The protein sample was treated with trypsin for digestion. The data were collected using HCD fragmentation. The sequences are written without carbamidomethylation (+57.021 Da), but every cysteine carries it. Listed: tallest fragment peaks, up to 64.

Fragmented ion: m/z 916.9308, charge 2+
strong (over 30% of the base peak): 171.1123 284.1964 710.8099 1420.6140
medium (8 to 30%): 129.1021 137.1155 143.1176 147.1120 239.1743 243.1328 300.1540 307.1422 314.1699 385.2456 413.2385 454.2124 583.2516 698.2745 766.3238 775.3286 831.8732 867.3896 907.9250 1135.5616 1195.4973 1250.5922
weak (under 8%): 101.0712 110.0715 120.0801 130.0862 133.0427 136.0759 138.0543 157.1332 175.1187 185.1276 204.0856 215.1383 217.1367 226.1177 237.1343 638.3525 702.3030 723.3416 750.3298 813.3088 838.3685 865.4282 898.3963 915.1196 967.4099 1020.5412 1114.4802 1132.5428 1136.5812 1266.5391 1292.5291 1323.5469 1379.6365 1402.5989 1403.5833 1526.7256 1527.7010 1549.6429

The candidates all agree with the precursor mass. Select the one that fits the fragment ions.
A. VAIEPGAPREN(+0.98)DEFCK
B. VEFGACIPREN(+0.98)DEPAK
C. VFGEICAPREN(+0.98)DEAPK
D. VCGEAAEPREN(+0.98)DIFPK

A fits best. Matched ions (b and y): 24 for A, 2 for B, 2 for C and 2 for D.

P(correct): 99%
Fragment ions: 120.0801 immonium F, 129.1021 y1-H2O, 130.0862 y1-NH3, 133.0427 immonium C(cam), 143.1176 a2, 147.1120 y1, 157.1332 int. AI-CO, 171.1123 b2, 185.1276 int. AI, 215.1383 int. IE-CO, 226.1177 int. PGA, 243.1328 int. IE, 284.1964 b3, 307.1422 y2, 314.1699 int. AIE, 385.2456 a4, 413.2385 b4, 454.2124 y3, 583.2516 y4, 638.3525 b7, 698.2745 y5, 702.3030 y12-NH3^2, 710.8099 y12^2, 766.3238 y13-H2O^2, 775.3286 y13^2, 813.3088 y6, 831.8732 y14^2, 867.3896 y15^2, 907.9250 prec-H2O^2, 1020.5412 b10, 1135.5616 b11, 1195.4973 y9, 1250.5922 b12, 1266.5391 y10, 1323.5469 y11, 1379.6365 b13, 1402.5989 y12-H2O, 1403.5833 y12-NH3, 1420.6140 y12, 1526.7256 b14, 1549.6429 y13